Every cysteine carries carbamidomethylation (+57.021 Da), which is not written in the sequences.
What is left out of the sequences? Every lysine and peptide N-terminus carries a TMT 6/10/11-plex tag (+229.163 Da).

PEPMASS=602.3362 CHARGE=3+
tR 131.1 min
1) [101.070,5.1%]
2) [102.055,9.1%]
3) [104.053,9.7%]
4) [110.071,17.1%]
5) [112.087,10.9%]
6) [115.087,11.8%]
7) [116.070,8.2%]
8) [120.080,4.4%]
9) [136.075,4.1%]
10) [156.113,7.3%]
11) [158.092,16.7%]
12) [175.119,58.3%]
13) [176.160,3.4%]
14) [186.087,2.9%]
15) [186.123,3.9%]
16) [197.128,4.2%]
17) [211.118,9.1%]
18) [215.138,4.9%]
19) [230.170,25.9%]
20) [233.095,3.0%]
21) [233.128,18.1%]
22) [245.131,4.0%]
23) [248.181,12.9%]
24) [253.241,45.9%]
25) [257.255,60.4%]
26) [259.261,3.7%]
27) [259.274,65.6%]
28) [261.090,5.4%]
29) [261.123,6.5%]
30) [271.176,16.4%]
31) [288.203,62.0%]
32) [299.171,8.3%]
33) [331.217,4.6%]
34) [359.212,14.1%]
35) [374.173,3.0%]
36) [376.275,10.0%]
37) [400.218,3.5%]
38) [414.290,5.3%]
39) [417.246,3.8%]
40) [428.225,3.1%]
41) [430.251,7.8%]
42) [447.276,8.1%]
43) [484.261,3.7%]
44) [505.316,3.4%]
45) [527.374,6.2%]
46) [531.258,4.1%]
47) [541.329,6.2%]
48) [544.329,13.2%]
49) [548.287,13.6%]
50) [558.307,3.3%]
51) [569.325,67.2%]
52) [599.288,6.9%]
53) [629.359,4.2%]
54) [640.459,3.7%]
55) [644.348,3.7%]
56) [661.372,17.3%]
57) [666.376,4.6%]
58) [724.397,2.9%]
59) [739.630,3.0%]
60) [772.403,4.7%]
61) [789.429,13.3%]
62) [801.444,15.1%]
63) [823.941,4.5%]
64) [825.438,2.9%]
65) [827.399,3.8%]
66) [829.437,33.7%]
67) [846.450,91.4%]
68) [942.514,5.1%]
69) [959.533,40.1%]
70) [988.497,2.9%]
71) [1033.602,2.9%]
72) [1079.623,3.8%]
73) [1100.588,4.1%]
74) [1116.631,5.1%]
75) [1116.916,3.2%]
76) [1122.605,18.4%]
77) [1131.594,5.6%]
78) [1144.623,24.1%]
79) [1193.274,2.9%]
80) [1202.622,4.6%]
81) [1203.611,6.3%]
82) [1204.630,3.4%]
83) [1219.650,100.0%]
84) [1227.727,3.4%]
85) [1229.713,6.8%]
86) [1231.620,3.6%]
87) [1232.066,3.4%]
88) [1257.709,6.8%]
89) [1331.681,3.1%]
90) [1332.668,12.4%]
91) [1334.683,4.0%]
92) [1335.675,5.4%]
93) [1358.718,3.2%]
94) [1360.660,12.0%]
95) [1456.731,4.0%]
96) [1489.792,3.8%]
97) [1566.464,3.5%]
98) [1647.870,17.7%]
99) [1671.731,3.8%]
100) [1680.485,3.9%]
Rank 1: EARPYLGQLMELR, probability 99%
Modified residues: only the fixed ones
Monoisotopic mass: 1803.9868 Da
Error: -0.0 ppm
Explained intensity: 58%
Bond coverage: 11 of 12
Neutral mass: 1803.987 Da
Order not shown by the fragments: Y5-L6
Identified fragments: 101.070 is imm. Q, 102.055 is imm. E, 104.053 is imm. M, 112.087 is imm. R-NH3, 136.075 is imm. Y, 158.092 is y1-NH3, 175.119 is y1, 186.087 is int. GQ, 230.170 is cleaved tag, 233.095 is int. ME-CO, 233.128 is int. PY-CO, 245.131 is int. LM, 261.090 is int. ME, 261.123 is int. PY, 271.176 is y2-NH3, 288.203 is y2, 299.171 is int. LGQ, 331.217 is a1, 359.212 is b1, 374.173 is int. LME, 400.218 is y3-NH3, 417.246 is y3, 430.251 is b2, 531.258 is y4-NH3, 548.287 is y4, 569.325 is b3-NH3, 629.359 is b9^2, 644.348 is y5-NH3, 661.372 is y5, 666.376 is b4-NH3, 772.403 is y6-NH3, 789.429 is y6, 829.437 is b5-NH3, 846.450 is y7, 942.514 is b6-NH3, 1116.631 is a8, 1122.605 is y9, 1144.623 is b8, 1202.622 is y10-NH3, 1219.650 is y10, 1229.713 is a9, 1257.709 is b9, 1358.718 is y11-NH3

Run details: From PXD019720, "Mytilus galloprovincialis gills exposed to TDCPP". Origin (species): Mytilus galloprovincialis. Recorded for this sample: run type: fraction series; material: gills; mixed conditions: control, solvent control (acetone) and TDCPP 10 µg/L at 7 and 28 days; extract: high pH reversed-phase peptide fraction; fraction: fraction 5. Enzyme used for proteolysis: trypsin. MS/MS acquired on LTQ Orbitrap Elite.